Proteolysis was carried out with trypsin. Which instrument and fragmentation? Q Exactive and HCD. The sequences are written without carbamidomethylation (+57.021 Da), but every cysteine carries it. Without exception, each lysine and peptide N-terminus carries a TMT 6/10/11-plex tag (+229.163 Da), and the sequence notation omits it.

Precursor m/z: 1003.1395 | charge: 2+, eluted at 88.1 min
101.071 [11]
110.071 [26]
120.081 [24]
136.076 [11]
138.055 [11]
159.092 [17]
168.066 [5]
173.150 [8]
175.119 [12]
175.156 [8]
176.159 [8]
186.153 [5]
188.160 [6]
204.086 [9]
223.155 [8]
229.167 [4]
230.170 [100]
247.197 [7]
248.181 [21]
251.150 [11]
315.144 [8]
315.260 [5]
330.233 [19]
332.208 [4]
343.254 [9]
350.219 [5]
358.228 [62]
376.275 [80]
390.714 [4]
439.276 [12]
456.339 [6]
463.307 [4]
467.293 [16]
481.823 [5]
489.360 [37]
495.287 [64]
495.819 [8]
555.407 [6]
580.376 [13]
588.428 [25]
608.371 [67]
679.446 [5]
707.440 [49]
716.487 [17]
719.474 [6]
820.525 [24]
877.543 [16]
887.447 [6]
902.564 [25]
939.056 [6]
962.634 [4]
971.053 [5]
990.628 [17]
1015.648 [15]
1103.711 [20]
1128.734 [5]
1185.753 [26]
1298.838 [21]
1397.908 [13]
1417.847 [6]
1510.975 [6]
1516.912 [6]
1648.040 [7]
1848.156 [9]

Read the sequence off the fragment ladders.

Precursor: m/z 1003.1395; charge: 2+; neutral mass: 2004.264 Da.

With water plus a proton (19.018) as the starting point, the y ladder from the C-terminus reads:
y1 376.275: +357.257 = K(+229.16)
y2 489.360: +113.085 = L/I
y3 588.428: +99.068 = V
y4 716.487: +128.059 = Q
y5 902.564: +186.077 = W
y6 1015.648: +113.084 = L/I
y7 1128.734: +113.086 = L/I
y8 1185.753: +57.019 = G
y9 1298.838: +113.085 = L/I
y10 1397.908: +99.070 = V
y12 1648.040: +250.132 = perhaps H + L/I (order unknown)
Subtracting the last y ion from MH+: 357.23 = Q with the terminal +229.16

Series: b; read from: N-terminus; start: a proton (1.007):
b1 358.228: +357.221 = Q with the terminal +229.16
b2 495.287: +137.059 = H
b3 608.371: +113.084 = L/I
b4 707.440: +99.069 = V
b5 820.525: +113.085 = L/I
b6 877.543: +57.018 = G
b7 990.628: +113.085 = L/I
b8 1103.711: +113.083 = L/I
b10 1417.847: +314.136 = perhaps Q + W (order unknown)
b11 1516.912: +99.065 = V
End of the b ladder to MH+ - H2O: 470.35 = perhaps K(+229.16) + L/I (order unknown)

The matching sequence is QHLVLGLLWQVIK, which has a calculated mass of 2004.265 Da. The ladders do not distinguish L from I.

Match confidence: confident
Assignments: 376.28 y1+ | 489.36 y2+ | 588.43 y3+ | 716.49 y4+ | 902.56 y5+ | 1015.65 y6+ | 1128.73 y7+ | 1185.75 y8+ | 1298.84 y9+ | 1397.91 y10+ | 1648.04 y12+ | 358.23 b1+ | 495.29 b2+ | 608.37 b3+ | 707.44 b4+ | 820.53 b5+ | 877.54 b6+ | 439.28 b6++ | 990.63 b7+ | 495.82 b7++ | 1103.71 b8+ | 1417.85 b10+ | 1516.91 b11+ | 330.23 a1+ | 467.29 a2+ | 580.38 a3+ | 679.45 a4+ | 962.63 a7+ | 223.16 internal HL-CO | 251.15 internal HL | 315.14 internal WQ | 350.22 internal HLV | 101.07 imm. Q | 110.07 imm. H | 159.09 imm. W | 230.17 tag ion